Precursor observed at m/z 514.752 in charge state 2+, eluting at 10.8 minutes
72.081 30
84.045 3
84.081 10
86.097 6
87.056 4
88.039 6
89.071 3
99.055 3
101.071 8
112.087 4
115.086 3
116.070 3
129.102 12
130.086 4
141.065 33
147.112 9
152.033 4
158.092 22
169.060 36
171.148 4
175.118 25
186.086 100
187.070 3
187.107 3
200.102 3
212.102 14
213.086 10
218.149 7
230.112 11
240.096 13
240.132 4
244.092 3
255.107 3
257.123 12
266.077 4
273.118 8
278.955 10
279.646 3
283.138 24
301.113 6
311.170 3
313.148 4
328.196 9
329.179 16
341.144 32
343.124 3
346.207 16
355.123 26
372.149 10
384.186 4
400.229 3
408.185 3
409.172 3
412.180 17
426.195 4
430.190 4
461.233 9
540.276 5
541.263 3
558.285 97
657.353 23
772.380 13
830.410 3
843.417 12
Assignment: ANADVPDQAK
Conf.: firm, 99%
Elemental formula: C42H69N13O17
Cleavages seen: 8 of 9
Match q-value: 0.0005
Organism: Nitrospira moscoviensis
Fragment annotation: 147.11 = y1; 218.15 = y2; 346.21 = y3; 461.23 = y4; 558.29 = y5; 279.65 = y5 2+; 657.35 = y6; 329.18 = y6 2+; 772.38 = y7; 843.42 = y8; 186.09 = b2; 257.12 = b3; 372.15 = b4; 129.10 = y1-H2O; 130.09 = y1-NH3; 328.20 = y3-H2O; 540.28 = y5-H2O; 541.26 = y5-NH3; 169.06 = b2-NH3; 240.10 = b3-NH3; 355.12 = b4-NH3; 158.09 = a2; 187.07 = int. AD; 200.10 = int. QA; 213.09 = int. PD; 244.09 = int. DQ; 301.11 = int. NAD; 341.14 = int. PDQ; 412.18 = int. PDQA; 72.08 = Imm-V; 84.05 = Imm-Q-NH3; 84.08 = Imm-K-NH3; 87.06 = Imm-N; 88.04 = Imm-D; 101.07 = Imm-Q

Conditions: Organism(s): Nitrospira moscoviensis. Enzymatic digestion was performed using trypsin. The spectra were recorded on Q Exactive.